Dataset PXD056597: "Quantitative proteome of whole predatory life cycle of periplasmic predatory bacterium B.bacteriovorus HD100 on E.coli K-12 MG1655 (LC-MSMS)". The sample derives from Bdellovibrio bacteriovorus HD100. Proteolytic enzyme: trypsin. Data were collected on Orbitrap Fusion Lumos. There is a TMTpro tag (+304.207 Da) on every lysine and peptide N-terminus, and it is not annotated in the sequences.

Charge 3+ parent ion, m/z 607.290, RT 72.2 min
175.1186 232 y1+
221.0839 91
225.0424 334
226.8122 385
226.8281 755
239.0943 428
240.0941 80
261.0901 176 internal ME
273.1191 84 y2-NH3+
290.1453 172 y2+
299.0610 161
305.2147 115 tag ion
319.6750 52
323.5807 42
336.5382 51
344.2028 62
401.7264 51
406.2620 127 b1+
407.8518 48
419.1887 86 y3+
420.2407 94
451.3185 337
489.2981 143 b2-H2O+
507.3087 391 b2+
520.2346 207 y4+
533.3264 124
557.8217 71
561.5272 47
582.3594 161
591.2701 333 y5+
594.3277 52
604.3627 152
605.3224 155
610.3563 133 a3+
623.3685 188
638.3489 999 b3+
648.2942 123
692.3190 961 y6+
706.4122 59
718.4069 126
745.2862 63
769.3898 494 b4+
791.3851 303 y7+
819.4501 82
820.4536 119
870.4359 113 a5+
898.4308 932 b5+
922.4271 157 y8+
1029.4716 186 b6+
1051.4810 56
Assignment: TTMMEMVTATEDR
ID confidence: 99%
Modifications: only the fixed ones | Formula: C67[13C]7H127N17[15N]2O27S3 | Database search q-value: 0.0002 | Species: Bdellovibrio bacteriovorus | Stretches of unproven order: none